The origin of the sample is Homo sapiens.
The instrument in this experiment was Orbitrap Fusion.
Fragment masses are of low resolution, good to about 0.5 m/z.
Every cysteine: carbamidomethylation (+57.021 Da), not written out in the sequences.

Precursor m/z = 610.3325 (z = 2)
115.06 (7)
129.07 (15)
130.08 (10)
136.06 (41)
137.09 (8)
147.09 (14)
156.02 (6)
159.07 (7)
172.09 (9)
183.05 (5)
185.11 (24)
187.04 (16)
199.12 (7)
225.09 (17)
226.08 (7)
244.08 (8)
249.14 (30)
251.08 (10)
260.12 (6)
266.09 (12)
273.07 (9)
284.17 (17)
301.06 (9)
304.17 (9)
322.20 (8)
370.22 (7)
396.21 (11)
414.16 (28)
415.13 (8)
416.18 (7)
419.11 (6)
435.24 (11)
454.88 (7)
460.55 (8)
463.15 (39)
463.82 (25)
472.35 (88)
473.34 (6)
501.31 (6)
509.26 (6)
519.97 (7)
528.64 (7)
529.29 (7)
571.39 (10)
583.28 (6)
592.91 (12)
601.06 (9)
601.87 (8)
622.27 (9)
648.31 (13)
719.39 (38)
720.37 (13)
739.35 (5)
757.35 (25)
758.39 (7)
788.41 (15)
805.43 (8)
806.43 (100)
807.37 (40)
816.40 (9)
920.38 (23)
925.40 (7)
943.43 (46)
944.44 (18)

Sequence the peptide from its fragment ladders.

Taking the precursor at m/z 610.3325 with its charge of 2+, we get a neutral mass of 1218.650 Da.

Beginning at water plus a proton (19.018), read the y ions from the C-terminus:
y(n) 185.11: +166.09 = residues not identified by this step
y(n) 322.20: +137.09 = H
y(n) 435.24: +113.04 = L/I
y(n) 648.31: +213.07 = a gap that could be G + R, or N + V
y(n) 719.39: +71.08 = A
y(n) 806.43: +87.04 = S
y(n) 943.43: +137.00 = H
From the last y ion to the intact peptide (MH+): 276.23 = a gap that could be E + F, or E + M(+15.99), or L/I + Y

b ladder, read from the N-terminal end, beginning with a proton (1.007):
b(n) 414.16: +413.15 = residues not identified by this step
b(n) 501.31: +87.15 = S

These singly charged ions give only part of the sequence: [276.23]HSA[213.07]LH[166.09]. Each L may be isoleucine.

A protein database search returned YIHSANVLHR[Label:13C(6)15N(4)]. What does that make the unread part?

276.23 Da is YI, whose residues add up to 276.147.
213.07 Da is NV, whose residues add up to 213.111.
166.09 Da is R[Label:13C(6)15N(4)], whose residues add up to 166.109.
Peptide mass: 1218.650 Da (calculated).

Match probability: 0.99
Peaks accounted for: 806.43 -> y7, 472.35 -> y8++, 943.43 -> y8, 807.37 -> y7 M+1, 719.39 -> y6, 249.14 -> a2, 414.16 -> b3, 757.35 -> a7, 185.11 -> y1, 944.44 -> y8 M+1, 788.41 -> y7-H2O, 720.37 -> y6 M+1, 648.31 -> y5, 396.21 -> b3-H2O, 435.24 -> y3, 304.17 -> y2-H2O, 322.20 -> y2, 415.13 -> b3 M+1, 925.40 -> y8-H2O, 260.12 -> b2-NH3, 501.31 -> b4